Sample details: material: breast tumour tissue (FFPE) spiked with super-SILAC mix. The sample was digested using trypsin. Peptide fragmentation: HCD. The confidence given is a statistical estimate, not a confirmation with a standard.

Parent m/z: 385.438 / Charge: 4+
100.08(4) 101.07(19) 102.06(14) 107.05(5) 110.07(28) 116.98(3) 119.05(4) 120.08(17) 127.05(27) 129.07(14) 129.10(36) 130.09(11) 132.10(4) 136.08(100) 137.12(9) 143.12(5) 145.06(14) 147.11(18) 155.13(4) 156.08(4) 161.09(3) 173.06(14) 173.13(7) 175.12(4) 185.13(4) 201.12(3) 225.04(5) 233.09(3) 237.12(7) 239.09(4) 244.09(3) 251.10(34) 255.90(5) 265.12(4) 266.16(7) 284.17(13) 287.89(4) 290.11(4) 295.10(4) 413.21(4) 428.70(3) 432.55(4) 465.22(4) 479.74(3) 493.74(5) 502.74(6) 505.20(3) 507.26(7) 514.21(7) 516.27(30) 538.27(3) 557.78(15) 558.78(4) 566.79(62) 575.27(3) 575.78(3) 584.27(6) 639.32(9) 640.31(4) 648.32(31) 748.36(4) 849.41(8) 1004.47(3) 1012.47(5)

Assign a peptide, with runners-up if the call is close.
AGDYTYREGLEHK
Conf.: firm, 99%

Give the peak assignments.
101.07,a2
102.06,E immonium
110.07,H immonium
129.07,b2
129.10,y1-H2O
130.09,y1-NH3
136.08,Y immonium
145.06,internal-GD-CO
147.11,y1
173.06,internal-GD
237.12,internal-YT-CO
244.09,b3
265.12,internal-YT
266.16,y2-H2O
284.17,y2
413.21,y3
432.55,y10^3
507.26,y8-H2O^2
516.27,y8^2
557.78,y9-H2O^2
566.79,y9^2
639.32,y10-H2O^2
648.32,y10^2

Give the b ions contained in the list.
b2 and b3.